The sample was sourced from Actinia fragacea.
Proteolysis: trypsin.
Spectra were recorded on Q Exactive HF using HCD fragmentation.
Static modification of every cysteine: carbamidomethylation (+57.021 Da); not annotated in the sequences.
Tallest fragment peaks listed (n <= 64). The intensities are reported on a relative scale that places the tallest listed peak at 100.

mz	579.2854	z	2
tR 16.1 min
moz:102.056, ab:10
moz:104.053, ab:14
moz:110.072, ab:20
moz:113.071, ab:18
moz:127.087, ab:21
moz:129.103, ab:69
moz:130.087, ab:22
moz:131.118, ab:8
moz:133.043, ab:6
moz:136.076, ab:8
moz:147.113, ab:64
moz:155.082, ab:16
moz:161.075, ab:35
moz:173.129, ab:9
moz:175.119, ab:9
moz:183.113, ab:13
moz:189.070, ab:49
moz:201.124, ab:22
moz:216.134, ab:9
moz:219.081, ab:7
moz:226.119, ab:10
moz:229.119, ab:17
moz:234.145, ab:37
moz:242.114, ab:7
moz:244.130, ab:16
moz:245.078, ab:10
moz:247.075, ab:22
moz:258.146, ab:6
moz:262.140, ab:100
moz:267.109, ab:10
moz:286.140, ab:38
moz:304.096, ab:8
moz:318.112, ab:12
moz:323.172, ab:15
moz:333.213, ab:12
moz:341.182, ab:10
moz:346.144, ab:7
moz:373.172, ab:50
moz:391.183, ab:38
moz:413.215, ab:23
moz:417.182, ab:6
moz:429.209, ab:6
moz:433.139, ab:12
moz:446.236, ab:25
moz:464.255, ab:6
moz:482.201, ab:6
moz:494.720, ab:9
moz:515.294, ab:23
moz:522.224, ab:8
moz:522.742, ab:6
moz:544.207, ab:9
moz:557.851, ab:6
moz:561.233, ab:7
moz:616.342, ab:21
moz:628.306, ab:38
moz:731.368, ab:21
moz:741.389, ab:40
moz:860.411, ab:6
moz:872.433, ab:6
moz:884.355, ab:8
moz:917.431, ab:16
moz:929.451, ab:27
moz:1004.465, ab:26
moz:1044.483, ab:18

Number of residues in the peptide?
It contains 10 residues.

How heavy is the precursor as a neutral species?
The value is 1156.556 Da, the product of (m/z − 1.00728) and 2.

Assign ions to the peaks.
147.113 y1 +K | 413.215 y3 +HE | 628.306 y5 +SQ | 741.389 y6 +L | 872.433 y7 +M | 929.451 y8 +G | 1044.483 y9 +D | 522.742 y9^2+ | 229.119 b2 +LD | 286.140 b3 +G | 417.182 b4 +M | 129.103 y1-H2O | 130.087 y1-NH3 | 201.124 a2 | 258.146 a3 | 304.096 DGM internal | 482.201 SQHE internal | 102.056 immonium E | 104.053 immonium M | 110.072 immonium H

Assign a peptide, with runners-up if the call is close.
LDGMLSQHEK, 99%